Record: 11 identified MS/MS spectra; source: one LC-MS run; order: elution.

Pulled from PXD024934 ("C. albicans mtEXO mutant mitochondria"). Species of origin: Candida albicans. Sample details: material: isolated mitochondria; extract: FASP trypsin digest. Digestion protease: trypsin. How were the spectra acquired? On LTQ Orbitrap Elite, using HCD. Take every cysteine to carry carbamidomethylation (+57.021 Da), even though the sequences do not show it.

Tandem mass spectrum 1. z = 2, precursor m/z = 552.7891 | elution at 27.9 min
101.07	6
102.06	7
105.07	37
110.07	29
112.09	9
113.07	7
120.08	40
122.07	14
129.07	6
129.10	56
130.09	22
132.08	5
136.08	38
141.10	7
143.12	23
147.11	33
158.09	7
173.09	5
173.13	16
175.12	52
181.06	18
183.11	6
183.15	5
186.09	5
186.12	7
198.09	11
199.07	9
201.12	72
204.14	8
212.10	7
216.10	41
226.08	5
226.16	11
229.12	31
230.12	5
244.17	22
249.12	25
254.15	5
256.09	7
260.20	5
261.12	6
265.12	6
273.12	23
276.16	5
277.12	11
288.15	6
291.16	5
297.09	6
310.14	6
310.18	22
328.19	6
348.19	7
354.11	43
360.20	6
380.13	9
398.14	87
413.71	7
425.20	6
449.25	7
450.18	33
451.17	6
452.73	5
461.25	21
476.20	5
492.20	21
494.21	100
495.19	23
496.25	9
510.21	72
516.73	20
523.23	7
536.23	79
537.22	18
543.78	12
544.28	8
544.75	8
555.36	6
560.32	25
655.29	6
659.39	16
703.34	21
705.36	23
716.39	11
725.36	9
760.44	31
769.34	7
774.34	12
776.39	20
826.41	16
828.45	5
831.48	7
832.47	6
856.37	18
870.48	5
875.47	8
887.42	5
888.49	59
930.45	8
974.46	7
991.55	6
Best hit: DIVAGAQTGSGK isolated at M+1
Certainty: good
Lower-ranked matches: -
Annotation: y1 147.11, y2 204.14, y3 291.16, y4 348.19, y8 705.36, y9 776.39, y10 875.47, b2 229.12, b3 328.19, y1-H2O 129.10, y1-NH3 130.09, y2-H2O 186.12, b3-H2O 310.18, a2 201.12, Q immonium 101.07

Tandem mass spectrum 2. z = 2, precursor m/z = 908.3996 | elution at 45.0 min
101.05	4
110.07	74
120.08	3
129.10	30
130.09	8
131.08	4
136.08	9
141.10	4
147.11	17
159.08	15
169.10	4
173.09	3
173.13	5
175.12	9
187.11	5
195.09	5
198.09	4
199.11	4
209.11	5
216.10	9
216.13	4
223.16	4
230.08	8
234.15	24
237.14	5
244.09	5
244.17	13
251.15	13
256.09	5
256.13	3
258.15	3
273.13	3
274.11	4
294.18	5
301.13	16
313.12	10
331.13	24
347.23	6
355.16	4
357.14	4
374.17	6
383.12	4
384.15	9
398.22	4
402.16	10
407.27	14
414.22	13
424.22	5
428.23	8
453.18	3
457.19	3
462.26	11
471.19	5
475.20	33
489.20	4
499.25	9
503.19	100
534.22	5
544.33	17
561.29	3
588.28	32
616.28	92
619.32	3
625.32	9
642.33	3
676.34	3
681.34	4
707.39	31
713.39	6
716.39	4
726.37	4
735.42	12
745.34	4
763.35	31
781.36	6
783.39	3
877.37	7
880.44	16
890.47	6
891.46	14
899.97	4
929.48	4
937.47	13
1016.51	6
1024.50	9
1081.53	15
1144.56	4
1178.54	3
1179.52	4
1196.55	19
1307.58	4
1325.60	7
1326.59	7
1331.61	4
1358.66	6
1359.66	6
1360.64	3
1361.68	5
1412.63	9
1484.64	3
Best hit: TGGDASEN[Deamidated]GSGPGTYDISK isolated at M+2
Certainty: good
Lower-ranked matches: -
Annotation: y1 147.11, y2 234.15, y3 347.23, y4 462.26, y5 625.32, y6 726.37, y7 783.39, y8 880.44, y9 937.47, y10 1024.50, y11 1081.53, y12 1196.55, y13 1325.60, y14 1412.63, b2 159.08, b3 216.10, b4 331.13, b5 402.16, b6 489.20, y1-H2O 129.10, y1-NH3 130.09, y2-H2O 216.13, y12-H2O 1178.54, y12-NH3 1179.52, y13-H2O 1307.58, b3-H2O 198.09, b4-H2O 313.12, b5-H2O 384.15, b6-H2O 471.19, a2 131.08, a5 374.17, internal GGD 230.08, internal GDA 244.09, internal DAS-H2O 256.09, internal PGT 256.13, internal DAS 274.11, internal PGTYD 534.22, Y immonium 136.08, y13 isotope 1326.59

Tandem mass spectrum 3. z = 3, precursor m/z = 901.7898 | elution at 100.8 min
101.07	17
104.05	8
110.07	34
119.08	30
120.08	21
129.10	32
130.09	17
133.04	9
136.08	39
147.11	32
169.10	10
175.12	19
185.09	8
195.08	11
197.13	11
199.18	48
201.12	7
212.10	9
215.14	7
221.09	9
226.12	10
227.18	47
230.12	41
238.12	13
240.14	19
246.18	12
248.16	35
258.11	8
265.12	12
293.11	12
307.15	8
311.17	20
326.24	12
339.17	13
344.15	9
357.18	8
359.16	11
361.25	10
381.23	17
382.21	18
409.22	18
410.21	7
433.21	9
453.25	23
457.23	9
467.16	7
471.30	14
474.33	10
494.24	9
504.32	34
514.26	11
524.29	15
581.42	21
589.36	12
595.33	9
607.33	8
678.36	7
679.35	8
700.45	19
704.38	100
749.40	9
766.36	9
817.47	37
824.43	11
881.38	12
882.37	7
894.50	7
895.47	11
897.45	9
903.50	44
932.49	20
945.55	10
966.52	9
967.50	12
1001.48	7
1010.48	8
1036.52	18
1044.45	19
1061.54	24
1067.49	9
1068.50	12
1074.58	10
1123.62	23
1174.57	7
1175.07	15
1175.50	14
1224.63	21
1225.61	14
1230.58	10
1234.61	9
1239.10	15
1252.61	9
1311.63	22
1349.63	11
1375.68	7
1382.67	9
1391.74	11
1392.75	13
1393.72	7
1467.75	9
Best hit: LLVVRPESNDTQDCEQIDDLITK isolated at M+2
Certainty: firm
Lower-ranked matches: -
Annotation: y1 147.11, y2 248.16, y3 361.25, y4 474.33, y5 589.36, y6 704.38, y7 817.47, y9 1074.58, y10 1234.61, y11 1349.63, b2 227.18, b3 326.24, b5 581.42, b10 1123.62, b13 1467.75, y1-H2O 129.10, y1-NH3 130.09, a2 199.18, internal IDD 344.15, internal QID 357.18, internal IDDL 457.23, Q immonium 101.07, C(cam) immonium 133.04

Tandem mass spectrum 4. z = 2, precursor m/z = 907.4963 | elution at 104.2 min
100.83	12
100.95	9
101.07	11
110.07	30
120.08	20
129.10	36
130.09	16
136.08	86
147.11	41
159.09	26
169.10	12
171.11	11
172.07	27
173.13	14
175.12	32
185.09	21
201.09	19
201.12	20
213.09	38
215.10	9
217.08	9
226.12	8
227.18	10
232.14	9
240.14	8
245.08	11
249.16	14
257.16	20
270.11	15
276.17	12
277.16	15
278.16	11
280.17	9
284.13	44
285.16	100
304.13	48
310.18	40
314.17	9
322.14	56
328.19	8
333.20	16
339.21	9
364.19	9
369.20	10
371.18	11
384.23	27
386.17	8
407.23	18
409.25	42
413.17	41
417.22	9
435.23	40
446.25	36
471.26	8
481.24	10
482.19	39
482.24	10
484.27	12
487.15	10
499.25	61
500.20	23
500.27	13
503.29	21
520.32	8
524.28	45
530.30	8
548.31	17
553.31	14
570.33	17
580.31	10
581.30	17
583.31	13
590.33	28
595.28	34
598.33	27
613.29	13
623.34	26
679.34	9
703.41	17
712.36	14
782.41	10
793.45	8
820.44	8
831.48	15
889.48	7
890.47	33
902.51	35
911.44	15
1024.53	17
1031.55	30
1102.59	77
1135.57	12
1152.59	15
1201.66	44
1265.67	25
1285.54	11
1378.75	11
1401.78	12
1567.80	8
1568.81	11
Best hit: ASYLILQLEQAHPAMK isolated at M+1
Certainty: firm
Lower-ranked matches: -
Annotation: y1 147.11, y2 278.16, y4 446.25, y5 583.31, y7 782.41, y8 911.44, y9 1024.53, y10 1152.59, y11 1265.67, y12 1378.75, b3 322.14, b4 435.23, b5 548.31, y1-H2O 129.10, y1-NH3 130.09, y10-NH3 1135.57, b3-H2O 304.13, b4-H2O 417.22, b5-H2O 530.30, a4 407.23, a5 520.32, internal SYL 364.19, internal QLEQ 499.25, Q immonium 101.07, H immonium 110.07, Y immonium 136.08

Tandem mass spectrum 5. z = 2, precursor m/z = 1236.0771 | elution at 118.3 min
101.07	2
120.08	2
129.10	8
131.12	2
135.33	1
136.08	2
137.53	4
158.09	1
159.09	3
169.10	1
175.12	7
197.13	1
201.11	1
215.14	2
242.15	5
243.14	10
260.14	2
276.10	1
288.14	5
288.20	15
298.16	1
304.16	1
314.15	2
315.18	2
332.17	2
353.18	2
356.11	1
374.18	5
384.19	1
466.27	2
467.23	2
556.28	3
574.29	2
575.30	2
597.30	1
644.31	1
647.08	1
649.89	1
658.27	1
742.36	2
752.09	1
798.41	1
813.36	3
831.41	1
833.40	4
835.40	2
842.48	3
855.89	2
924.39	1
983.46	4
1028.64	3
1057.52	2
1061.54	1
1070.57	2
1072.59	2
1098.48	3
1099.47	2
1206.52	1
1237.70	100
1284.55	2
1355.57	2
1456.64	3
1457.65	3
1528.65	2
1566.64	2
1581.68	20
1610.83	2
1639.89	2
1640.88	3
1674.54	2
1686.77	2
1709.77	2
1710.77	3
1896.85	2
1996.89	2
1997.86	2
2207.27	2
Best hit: IEMVTWKPMFEEDEETADIR isolated at M+2
Certainty: firm
Lower-ranked matches: -
Annotation: y1 175.12, y2 288.20, y7 833.40, y10 1206.52, y13 1581.68, y14 1709.77, y16 1996.89, b2 243.14, b3 374.18, b5 574.29, y1-NH3 158.09, b5-H2O 556.28, b6-H2O 742.36, a2 215.14, internal MVT-H2O 314.15, internal MVT 332.17, F immonium 120.08, W immonium 159.09, y14 isotope 1710.77

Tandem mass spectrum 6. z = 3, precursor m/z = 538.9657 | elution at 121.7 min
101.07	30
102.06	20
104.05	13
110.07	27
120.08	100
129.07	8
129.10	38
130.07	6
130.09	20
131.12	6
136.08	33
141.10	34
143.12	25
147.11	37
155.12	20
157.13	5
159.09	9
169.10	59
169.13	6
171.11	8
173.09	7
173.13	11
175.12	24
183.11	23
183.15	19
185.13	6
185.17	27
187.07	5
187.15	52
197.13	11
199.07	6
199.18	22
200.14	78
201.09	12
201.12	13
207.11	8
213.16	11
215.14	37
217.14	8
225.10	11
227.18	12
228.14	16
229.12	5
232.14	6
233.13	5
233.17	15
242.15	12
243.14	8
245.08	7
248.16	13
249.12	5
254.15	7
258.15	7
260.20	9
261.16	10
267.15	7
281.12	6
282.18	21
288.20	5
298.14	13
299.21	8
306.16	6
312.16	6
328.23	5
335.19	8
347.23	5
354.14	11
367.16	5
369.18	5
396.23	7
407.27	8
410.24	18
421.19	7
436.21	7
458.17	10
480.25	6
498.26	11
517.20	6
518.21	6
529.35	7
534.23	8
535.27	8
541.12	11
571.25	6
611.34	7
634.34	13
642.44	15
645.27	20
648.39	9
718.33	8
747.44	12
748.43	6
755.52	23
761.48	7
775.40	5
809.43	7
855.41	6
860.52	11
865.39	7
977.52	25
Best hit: NIPALQPAECIFIK isolated at M+1
Certainty: good
Lower-ranked matches: -
Annotation: y1 147.11, y2 260.20, y3 407.27, y6 809.43, y8 977.52, b2 228.14, b4 396.23, y1-H2O 129.10, y1-NH3 130.09, y8-H2O^2+ 480.25, a2 200.14, internal IPA 282.18, internal PAE 298.14, internal PALQ 410.24, internal CIF 421.19, internal PAEC 458.17, internal PAECI 571.25, internal PAECIF 718.33, Q immonium 101.07, E immonium 102.06, F immonium 120.08

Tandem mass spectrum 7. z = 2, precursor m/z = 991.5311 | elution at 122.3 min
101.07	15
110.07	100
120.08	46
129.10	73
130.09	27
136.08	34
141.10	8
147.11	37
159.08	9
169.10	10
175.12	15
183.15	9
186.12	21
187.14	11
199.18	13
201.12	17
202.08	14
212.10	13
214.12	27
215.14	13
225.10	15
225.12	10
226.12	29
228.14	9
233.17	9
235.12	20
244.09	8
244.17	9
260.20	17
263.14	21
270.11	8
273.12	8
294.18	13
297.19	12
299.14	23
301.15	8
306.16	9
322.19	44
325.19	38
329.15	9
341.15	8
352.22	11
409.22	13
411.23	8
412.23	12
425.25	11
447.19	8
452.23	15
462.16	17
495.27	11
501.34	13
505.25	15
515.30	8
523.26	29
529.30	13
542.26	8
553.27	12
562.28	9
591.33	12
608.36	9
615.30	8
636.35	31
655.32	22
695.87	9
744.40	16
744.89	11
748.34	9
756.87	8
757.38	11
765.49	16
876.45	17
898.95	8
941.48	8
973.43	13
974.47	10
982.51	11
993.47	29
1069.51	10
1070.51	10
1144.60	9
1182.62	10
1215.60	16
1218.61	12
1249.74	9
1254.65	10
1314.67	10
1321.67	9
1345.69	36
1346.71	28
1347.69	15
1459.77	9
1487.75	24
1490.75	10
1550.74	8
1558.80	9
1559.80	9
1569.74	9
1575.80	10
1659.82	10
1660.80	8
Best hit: LAHSNLPDQELFDQLIK isolated at M+1
Certainty: firm
Lower-ranked matches: -
Annotation: y1 147.11, y2 260.20, y4 501.34, y11 1345.69, b3 322.19, b4 409.22, b5 523.26, b6 636.35, b10^2+ 553.27, b11 1218.61, y1-H2O 129.10, y1-NH3 130.09, b5-H2O 505.25, b12-H2O 1347.69, a5 495.27, precursor-NH3^2+ 982.51, internal NLP 325.19, internal PDQ 341.15, internal HSNL 452.23, Q immonium 101.07, H immonium 110.07, F immonium 120.08

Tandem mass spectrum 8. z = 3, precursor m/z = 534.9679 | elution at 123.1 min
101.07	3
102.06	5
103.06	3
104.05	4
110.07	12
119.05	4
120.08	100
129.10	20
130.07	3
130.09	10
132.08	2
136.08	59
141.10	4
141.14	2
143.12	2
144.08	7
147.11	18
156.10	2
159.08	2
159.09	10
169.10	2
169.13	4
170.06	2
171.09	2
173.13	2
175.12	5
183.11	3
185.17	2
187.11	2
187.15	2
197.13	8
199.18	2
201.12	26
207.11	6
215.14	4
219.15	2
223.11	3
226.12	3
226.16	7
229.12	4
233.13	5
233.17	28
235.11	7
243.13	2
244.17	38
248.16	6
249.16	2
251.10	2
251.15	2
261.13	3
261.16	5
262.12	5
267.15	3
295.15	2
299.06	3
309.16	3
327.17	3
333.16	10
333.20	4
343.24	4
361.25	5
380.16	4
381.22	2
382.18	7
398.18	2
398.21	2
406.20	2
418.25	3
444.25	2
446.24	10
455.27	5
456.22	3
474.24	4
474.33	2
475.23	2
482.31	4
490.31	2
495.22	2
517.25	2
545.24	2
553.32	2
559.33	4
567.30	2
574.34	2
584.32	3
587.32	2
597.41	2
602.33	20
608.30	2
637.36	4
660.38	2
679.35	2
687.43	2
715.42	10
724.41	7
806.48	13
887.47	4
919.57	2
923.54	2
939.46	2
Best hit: KPAGTFIYSFFVPK isolated at M+1
Certainty: firm
Lower-ranked matches: -
Annotation: y1 147.11, y2 244.17, y3 343.24, y4 490.31, y6 724.41, y7 887.47, b2 226.16, b5 455.27, b6 602.33, b7 715.42, y1-H2O 129.10, y1-NH3 130.09, b4-NH3^2+ 169.10, b6-H2O 584.32, a6 574.34, internal GT 159.08, internal VP-CO 169.13, internal VP 197.13, internal SF-CO 207.11, internal YS-CO 223.11, internal PAG 226.12, internal FI-CO 233.17, internal SF 235.11, internal YS 251.10, internal FI 261.16, internal FF-CO 267.15, internal FF 295.15, internal PAGT 327.17, internal SFF 382.18, internal PAGTF 474.24, internal YSFF 545.24, internal PAGTFI 587.32, F immonium 120.08, Y immonium 136.08

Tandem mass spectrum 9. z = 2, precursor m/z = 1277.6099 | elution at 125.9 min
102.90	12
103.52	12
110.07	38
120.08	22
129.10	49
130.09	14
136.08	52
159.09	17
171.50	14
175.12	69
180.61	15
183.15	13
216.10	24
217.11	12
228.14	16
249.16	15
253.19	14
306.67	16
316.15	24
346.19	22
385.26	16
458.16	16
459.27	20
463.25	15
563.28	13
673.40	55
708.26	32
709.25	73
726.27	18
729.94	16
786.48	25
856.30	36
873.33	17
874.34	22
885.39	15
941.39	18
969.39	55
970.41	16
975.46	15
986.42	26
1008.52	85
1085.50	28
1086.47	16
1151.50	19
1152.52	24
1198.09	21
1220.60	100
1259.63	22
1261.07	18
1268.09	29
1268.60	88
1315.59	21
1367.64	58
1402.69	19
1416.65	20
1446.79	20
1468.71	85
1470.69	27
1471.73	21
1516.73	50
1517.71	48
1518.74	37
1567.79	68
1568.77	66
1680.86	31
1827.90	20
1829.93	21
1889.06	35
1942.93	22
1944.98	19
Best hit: QANCHDFIVTFPDGYDTIIGNR isolated at M+1
Certainty: firm
Lower-ranked matches: -
Annotation: y1 175.12, y3 346.19, y4 459.27, y6 673.40, y9 1008.52, y11 1220.60, y12 1367.64, y13 1468.71, y14 1567.79, y15 1680.86, y16 1827.90, y17 1942.93, b6 726.27, b7 873.33, b8 986.42, b9 1085.50, b6-H2O 708.26, b6-NH3 709.25, b7-NH3 856.30, b8-NH3 969.39, b11-H2O 1315.59, precursor-H2O^2+ 1268.09, precursor-NH3^2+ 1268.60, H immonium 110.07, F immonium 120.08, Y immonium 136.08, b7 isotope 874.34

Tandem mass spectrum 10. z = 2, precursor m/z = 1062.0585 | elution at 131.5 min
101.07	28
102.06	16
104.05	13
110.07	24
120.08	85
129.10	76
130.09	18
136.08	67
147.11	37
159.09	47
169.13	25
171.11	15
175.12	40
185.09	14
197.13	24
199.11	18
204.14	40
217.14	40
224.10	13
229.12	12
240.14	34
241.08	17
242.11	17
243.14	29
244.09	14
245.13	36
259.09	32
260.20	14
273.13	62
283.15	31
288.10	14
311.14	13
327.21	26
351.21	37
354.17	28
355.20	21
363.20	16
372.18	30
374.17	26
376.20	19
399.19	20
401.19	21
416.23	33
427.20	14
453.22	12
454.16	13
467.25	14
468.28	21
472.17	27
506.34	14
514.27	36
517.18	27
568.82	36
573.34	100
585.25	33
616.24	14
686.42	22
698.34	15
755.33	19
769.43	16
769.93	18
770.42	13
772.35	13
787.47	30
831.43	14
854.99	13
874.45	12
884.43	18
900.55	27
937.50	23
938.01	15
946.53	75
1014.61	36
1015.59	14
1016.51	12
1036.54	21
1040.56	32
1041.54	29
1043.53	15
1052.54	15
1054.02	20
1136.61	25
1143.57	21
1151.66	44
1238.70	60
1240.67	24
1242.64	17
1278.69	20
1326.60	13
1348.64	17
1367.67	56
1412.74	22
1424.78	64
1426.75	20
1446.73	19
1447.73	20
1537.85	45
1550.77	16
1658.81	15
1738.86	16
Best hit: DDPSGILWSHNLTLPISTR isolated at M+1
Certainty: firm
Lower-ranked matches: -
Annotation: y1 175.12, y3 363.20, y5 573.34, y6 686.42, y7 787.47, y8 900.55, y9 1014.61, y10 1151.66, y11 1238.70, y12 1424.78, y13 1537.85, y13^2+ 769.43, y17^2+ 946.53, b5 472.17, b6 585.25, b7 698.34, b8 884.43, y17-NH3^2+ 938.01, b5-H2O 454.16, precursor-H2O^2+ 1052.54, internal PSG-H2O 224.10, internal PSG 242.11, internal PSGI 355.20, internal PSGIL 468.28, H immonium 110.07, W immonium 159.09, y13^2+ isotope 769.93

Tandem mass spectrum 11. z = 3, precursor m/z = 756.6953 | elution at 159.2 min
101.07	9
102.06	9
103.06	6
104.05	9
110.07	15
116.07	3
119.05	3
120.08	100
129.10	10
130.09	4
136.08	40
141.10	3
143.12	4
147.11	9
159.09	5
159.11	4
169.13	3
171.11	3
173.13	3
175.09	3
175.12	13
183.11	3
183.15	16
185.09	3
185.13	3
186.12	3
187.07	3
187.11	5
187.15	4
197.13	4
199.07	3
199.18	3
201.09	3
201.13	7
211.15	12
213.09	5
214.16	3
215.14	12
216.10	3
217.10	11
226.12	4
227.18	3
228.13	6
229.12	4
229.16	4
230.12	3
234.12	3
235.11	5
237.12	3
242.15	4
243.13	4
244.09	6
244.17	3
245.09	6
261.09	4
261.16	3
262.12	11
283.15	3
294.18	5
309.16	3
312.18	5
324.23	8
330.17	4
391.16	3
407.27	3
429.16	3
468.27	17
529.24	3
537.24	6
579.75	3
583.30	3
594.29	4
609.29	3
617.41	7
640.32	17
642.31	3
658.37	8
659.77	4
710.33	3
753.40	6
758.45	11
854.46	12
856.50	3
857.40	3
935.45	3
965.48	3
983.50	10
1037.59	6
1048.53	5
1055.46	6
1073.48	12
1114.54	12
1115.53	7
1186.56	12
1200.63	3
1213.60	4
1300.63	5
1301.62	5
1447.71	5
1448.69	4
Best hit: FNETDTLFSVMETLGN[Deamidated]GVHR
Certainty: firm
Lower-ranked matches: -
Annotation: y1 175.12, y2 312.18, y4 468.27, y5 583.30, y6 640.32, y7 753.40, y8 854.46, y9 983.50, y10 1114.54, y11 1213.60, y12 1300.63, y13 1447.71, b2 262.12, b3 391.16, b9 1055.46, y9-H2O 965.48, y12-NH3^2+ 642.31, b2-NH3 245.09, a2 234.12, internal DTL 330.17, E immonium 102.06, M immonium 104.05, H immonium 110.07, F immonium 120.08